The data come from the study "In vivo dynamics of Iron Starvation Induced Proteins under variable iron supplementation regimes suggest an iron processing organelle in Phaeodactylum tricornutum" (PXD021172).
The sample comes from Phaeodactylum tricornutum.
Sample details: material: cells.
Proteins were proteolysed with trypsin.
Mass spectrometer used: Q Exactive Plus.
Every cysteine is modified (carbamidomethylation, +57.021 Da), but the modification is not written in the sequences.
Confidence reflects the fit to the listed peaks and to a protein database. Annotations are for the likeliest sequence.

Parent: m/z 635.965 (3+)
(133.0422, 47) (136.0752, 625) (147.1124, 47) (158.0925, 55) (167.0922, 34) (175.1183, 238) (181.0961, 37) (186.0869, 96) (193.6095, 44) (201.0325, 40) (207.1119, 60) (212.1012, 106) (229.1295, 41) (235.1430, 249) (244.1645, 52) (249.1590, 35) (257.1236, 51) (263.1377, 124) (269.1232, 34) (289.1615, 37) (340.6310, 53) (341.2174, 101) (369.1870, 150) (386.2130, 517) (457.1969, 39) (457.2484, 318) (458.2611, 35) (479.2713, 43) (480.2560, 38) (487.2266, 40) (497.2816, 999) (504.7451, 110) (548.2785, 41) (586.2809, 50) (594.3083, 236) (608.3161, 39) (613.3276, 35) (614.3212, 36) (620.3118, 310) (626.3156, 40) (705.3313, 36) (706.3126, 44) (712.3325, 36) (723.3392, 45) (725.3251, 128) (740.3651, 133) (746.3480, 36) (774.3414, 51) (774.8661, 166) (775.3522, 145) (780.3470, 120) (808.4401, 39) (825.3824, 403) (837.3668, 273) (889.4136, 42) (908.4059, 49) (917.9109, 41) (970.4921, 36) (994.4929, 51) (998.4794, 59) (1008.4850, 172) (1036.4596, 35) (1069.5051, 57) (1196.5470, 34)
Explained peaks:
175.1183: y1
289.1615: y3
386.2130: y4
193.6095: y4²⁺
229.1295: y5²⁺
620.3118: y6
780.3470: y7
837.3668: y8
908.4059: y9
1036.4596: y11
774.8661: y15²⁺
825.3824: y16²⁺
889.4136: y17²⁺
917.9109: y18²⁺
257.1236: b3
998.4794: b10
1069.5051: b11
725.3251: b14²⁺
158.0925: y1-NH3
369.1870: y4-NH3
970.4921: a10
186.0869: internal GQ
212.1012: internal PGG
133.0422: imm(C(cam))
136.0752: imm(Y)
Best hit: AGQTVRPCGAAGCYAPGGR
Confidence: 99%
Also possible: none
Modifications: only the fixed ones; Monoisotopic mass: 1904.8734 Da; Matched intensity: 50%; Measured neutral mass: 1904.873 Da; Order not shown by the fragments: V5-C8, G9-A10